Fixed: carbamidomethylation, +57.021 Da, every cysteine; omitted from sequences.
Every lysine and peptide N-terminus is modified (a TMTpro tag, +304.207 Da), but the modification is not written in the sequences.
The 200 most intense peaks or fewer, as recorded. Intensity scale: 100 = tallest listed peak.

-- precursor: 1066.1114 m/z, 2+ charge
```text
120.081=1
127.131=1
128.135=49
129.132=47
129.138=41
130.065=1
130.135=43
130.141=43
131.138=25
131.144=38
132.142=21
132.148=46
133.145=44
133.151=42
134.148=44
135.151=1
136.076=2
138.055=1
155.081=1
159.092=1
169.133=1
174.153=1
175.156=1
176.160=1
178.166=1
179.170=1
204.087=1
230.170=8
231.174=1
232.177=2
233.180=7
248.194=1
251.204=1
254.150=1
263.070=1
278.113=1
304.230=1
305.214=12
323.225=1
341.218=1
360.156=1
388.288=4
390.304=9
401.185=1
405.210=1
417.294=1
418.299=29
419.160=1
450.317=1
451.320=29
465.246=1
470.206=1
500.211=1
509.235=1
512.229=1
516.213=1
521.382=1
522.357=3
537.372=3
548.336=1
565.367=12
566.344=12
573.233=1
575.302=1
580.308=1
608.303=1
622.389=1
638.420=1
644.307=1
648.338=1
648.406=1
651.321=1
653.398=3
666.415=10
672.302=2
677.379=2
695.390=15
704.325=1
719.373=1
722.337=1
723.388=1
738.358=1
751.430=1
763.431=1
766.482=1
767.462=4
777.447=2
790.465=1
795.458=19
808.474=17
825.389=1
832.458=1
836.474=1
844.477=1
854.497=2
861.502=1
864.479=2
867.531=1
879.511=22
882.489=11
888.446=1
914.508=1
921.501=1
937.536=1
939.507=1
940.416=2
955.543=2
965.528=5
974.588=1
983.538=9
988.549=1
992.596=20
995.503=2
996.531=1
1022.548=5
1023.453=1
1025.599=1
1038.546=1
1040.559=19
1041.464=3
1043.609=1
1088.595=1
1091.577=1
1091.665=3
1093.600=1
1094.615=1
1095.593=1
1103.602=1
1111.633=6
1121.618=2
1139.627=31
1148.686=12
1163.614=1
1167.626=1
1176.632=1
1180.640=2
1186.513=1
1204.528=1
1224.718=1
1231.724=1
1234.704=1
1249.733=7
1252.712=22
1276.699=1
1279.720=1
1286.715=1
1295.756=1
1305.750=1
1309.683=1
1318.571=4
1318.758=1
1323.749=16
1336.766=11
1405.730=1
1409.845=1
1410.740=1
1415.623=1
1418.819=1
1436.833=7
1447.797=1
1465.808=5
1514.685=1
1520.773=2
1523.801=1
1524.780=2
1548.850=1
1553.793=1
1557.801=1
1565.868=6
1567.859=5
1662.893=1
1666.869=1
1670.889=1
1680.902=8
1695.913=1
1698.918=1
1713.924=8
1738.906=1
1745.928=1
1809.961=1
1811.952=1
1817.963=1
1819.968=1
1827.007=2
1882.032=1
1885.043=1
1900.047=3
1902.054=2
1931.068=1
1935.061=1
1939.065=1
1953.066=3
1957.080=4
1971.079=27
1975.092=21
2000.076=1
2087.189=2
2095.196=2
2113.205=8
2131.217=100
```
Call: LFTESTGVLALEDK
Confidence: 0.99
Modified residues: only the fixed ones
Chemical formula: C84[13C]14H161N17[15N]4O30
Theoretical neutral mass: 2130.2069 Da
Precursor mass error: +0.6 ppm
Backbone bonds with an ion: 13 of 13
Measured neutral mass: 2130.208 Da
Annotation: imm F at 120.081; reporter at 127.131; reporter at 128.135; reporter at 129.132; reporter at 129.138; reporter at 130.135; reporter at 130.141; reporter at 131.138; reporter at 131.144; reporter at 132.142; reporter at 132.148; reporter at 133.145; reporter at 133.151; reporter at 134.148; reporter at 135.151; tag ion at 305.214; internal GVLA at 341.218; a1 at 390.304; b1 at 418.299; y1 at 451.320; a2 at 537.372; y2-H2O at 548.336; b2 at 565.367; y2 at 566.344; a3 at 638.420; b3-H2O at 648.406; b3 at 666.415; y3-H2O at 677.379; y3 at 695.390; a4 at 767.462; b4-H2O at 777.447; y4-H2O at 790.465; b4 at 795.458; y4 at 808.474; a5 at 854.497; y5-H2O at 861.502; b5-H2O at 864.479; y5 at 879.511; b5 at 882.489; a6 at 955.543; b6-H2O at 965.528; y6-H2O at 974.588; b6 at 983.538; y6 at 992.596; b7-H2O at 1022.548; b7 at 1040.559; y7 at 1091.665; a8 at 1111.633; b8-H2O at 1121.618; b8 at 1139.627; y8 at 1148.686; a9 at 1224.718; y9-H2O at 1231.724; b9-H2O at 1234.704; y9 at 1249.733; b9 at 1252.712; a10 at 1295.756; y10-H2O at 1318.758; b10 at 1323.749; y10 at 1336.766; b11-H2O at 1418.819; b11 at 1436.833; y11-H2O at 1447.797; y11 at 1465.808; y12-H2O at 1548.850; b12 at 1565.868; b13-H2O at 1662.893; b13 at 1680.902; y13-H2O at 1695.913; y13 at 1713.924; precursor at 2131.217

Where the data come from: The specimen is from Rattus norvegicus. Sample conditions: material: hippocampus; time: aged (70 weeks old at start); tmt mix: ethanol gavage and water gavage rats; fraction: 6. Protein cleavage by trypsin. Instrument for these spectra: Q Exactive HF.